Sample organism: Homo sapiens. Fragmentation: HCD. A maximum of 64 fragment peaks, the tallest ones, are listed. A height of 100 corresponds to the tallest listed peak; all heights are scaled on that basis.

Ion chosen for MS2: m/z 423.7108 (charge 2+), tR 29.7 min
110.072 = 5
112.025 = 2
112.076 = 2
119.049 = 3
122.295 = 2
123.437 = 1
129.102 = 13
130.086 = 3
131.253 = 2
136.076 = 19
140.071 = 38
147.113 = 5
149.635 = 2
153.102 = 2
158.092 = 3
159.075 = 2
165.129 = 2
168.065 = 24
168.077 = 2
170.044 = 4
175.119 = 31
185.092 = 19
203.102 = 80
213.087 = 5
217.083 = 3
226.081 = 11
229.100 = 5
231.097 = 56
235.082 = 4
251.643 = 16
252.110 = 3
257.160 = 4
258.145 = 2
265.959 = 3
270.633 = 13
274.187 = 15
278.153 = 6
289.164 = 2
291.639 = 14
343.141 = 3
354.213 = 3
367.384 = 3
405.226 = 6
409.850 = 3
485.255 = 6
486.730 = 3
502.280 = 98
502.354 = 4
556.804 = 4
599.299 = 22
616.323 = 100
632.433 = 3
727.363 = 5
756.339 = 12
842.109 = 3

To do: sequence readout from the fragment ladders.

Precursor m/z = 423.7108, charge = 2+, neutral mass = 845.407 Da.

The y series is read from the C-terminus and starts from water plus a proton (19.018):
y1 175.119: +156.101 = R
y2 274.187: +99.068 = V
y3 405.226: +131.039 = M
y4 502.280: +97.054 = P
y5 616.323: +114.043 = N
Between the last y ion and the whole peptide (MH+): 230.09 = tentatively E + T, or M + V, order unknown

The steps fix {230.09}NPMVR, where a mass stands for residues that they leave open.

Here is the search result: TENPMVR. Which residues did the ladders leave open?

The gap of 230.09 is TE, calculated 230.090.
The peptide's calculated mass is 845.407 Da.

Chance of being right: 0.99
Peak assignments: 616.323 = y5 | 502.280 = y4 | 203.102 = a2 | 231.097 = b2 | 175.119 = y1 | 599.299 = y5-NH3 | 251.643 = y4++ | 274.187 = y2 | 485.255 = y4-NH3 | 405.226 = y3 | 229.100 = internal PM | 213.087 = b2-H2O | 257.160 = y2-NH3 | 343.141 = internal NPM | 158.092 = y1-NH3